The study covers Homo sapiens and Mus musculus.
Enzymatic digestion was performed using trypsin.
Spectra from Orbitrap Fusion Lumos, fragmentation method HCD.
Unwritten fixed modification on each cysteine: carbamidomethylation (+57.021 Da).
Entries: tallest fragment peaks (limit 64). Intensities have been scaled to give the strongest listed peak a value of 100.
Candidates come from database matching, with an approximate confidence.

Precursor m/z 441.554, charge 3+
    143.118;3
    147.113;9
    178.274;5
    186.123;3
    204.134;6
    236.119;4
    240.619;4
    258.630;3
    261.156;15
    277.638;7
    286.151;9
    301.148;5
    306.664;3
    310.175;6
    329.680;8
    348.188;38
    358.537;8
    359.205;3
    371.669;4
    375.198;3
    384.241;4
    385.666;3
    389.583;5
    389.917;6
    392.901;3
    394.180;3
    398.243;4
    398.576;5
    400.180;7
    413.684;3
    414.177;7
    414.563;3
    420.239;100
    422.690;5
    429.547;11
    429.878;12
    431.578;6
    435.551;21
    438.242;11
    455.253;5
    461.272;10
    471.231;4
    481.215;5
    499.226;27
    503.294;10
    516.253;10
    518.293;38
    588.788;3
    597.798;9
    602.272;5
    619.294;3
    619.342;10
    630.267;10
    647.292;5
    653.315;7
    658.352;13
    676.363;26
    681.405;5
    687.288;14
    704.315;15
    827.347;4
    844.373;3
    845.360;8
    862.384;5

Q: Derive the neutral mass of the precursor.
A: 1321.640 Da [(m/z − 1.00728) × 3].

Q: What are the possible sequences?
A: QGRSSMGTGLSGGK (near certain)

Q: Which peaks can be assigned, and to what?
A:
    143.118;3 [unassigned]
    147.113;9 [y1+]
    178.274;5 [unassigned]
    186.123;3 [y2-H2O+]
    204.134;6 [y2+]
    236.119;4 [unassigned]
    240.619;4 [unassigned]
    258.630;3 [b5++]
    261.156;15 [y3+]
    277.638;7 [unassigned]
    286.151;9 [unassigned]
    301.148;5 [unassigned]
    306.664;3 [unassigned]
    310.175;6 [y7++]
    329.680;8 [y8-H2O++]
    348.188;38 [y4+]
    358.537;8 [unassigned]
    359.205;3 [unassigned]
    371.669;4 [unassigned]
    375.198;3 [unassigned]
    384.241;4 [unassigned]
    385.666;3 [unassigned]
    389.583;5 [unassigned]
    389.917;6 [unassigned]
    392.901;3 [unassigned]
    394.180;3 [b8-H2O++]
    398.243;4 [unassigned]
    398.576;5 [unassigned]
    400.180;7 [unassigned]
    413.684;3 [unassigned]
    414.177;7 [unassigned]
    414.563;3 [unassigned]
    420.239;100 [unassigned]
    422.690;5 [b9-H2O++]
    429.547;11 [unassigned]
    429.878;12 [unassigned]
    431.578;6 [unassigned]
    435.551;21 [parent-H2O+++]
    438.242;11 [unassigned]
    455.253;5 [unassigned]
    461.272;10 [y5+]
    471.231;4 [unassigned]
    481.215;5 [unassigned]
    499.226;27 [b5-NH3+]
    503.294;10 [unassigned]
    516.253;10 [b5+]
    518.293;38 [y6+]
    588.788;3 [y13-H2O++]
    597.798;9 [y13++]
    602.272;5 [unassigned]
    619.294;3 [a6+]
    619.342;10 [y7+]
    630.267;10 [b6-NH3+]
    647.292;5 [b6+]
    653.315;7 [unassigned]
    658.352;13 [y8-H2O+]
    676.363;26 [y8+]
    681.405;5 [unassigned]
    687.288;14 [b7-NH3+]
    704.315;15 [b7+]
    827.347;4 [unassigned]
    844.373;3 [b9-H2O+]
    845.360;8 [b9-NH3+]
    862.384;5 [b9+]